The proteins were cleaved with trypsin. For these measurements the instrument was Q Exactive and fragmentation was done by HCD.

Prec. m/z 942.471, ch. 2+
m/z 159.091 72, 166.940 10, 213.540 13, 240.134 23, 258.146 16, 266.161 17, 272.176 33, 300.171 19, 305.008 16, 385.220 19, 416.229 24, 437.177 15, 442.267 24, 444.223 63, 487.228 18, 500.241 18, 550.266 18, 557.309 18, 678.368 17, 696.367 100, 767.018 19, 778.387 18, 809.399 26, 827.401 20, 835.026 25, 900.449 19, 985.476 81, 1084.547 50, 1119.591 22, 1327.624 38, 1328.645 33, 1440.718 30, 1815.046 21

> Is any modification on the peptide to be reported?
Negative.

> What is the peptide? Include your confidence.
GSIWIDQVSAMPVDTHK
How sure: 99%

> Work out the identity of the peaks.
  696.367 y6+
  985.476 y9+
  159.091 immonium W
  444.223 b4+
  1084.547 y10+
  1327.624 y12+
  272.176 int. IW-CO
  1440.718 y13+
  809.399 y7-H2O+
  416.229 a4+
  240.134 b3-H2O+
  827.401 y7+
  300.171 int. IW
  385.220 y3+
  557.309 b5+
  500.241 y4+
  266.161 y2-H2O+
  678.368 y6-H2O+
  258.146 b3+

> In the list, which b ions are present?
b3, b4 and b5.

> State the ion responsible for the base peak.
Peak at m/z 696.367, assigned y6+: the last 6 residues (PVDTHK), charge 1+.

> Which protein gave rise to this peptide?
Alpha-L-arabinofuranosidase 1 (ASD1, Q9SG80, Arabidopsis thaliana), residues 227 to 243 (not unique: other genes encoding it, 2).